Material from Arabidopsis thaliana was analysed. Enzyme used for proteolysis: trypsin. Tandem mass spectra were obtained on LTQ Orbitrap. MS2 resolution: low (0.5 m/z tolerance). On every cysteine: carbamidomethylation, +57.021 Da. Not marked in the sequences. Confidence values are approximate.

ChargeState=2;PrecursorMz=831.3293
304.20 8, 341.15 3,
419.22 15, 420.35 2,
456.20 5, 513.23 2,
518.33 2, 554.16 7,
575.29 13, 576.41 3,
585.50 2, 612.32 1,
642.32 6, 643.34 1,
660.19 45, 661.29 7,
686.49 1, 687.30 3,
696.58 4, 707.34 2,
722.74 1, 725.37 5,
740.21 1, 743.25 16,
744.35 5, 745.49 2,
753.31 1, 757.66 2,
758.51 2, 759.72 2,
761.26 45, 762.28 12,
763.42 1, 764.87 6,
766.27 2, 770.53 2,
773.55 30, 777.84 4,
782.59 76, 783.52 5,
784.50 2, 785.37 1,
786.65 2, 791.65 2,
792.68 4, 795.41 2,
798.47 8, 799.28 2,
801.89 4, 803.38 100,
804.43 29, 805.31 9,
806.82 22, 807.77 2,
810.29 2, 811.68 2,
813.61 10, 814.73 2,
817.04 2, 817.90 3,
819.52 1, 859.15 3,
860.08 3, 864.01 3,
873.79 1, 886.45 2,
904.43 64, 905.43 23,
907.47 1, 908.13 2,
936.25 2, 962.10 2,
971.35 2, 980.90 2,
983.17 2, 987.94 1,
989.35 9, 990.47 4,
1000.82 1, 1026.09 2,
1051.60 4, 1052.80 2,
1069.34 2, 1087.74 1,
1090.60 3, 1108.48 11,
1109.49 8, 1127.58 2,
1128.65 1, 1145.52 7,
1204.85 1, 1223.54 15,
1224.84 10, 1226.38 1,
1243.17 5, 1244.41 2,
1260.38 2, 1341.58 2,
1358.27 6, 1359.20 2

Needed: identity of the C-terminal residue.
R, that is, arginine.

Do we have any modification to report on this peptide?
Yes; phosphorylation on S3.

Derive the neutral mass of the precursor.
The m/z less the proton mass (1.00728), all multiplied by 2, is 1660.644 Da.

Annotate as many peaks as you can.
304.20: y2 +ER
419.22: y3 +D
575.29: y5 +GV
803.38: y7 +PM
904.43: y8 +T
1051.60: y9 +F
1108.48: y10 +G
1223.54: y11 +D
554.16: b5
1090.60: y10-H2O
764.87: y14-H2O²⁺
341.15: b4-H3PO4
456.20: b5-H3PO4
513.23: b6-H3PO4
660.19: b7-H3PO4
761.26: b8-H3PO4
989.35: b10-H3PO4
1145.52: b12-H3PO4
782.59: prec-H3PO4²⁺
420.35: y3 M+1
576.41: y5 M+1
661.29: b7-H3PO4 M+1
762.28: b8-H3PO4 M+1
804.43: y7 M+1
905.43: y8 M+1
990.47: b10-H3PO4 M+1
1109.49: y10 M+1

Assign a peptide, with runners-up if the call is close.
DGS[+79.9663]VDGFTPMGVDER
Match confidence: near certain, 99%
Close rivals: none

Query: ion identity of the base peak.
The peak at m/z 803.38 belongs to y7, i.e. the last 7 residues (PMGVDER), charge 1+.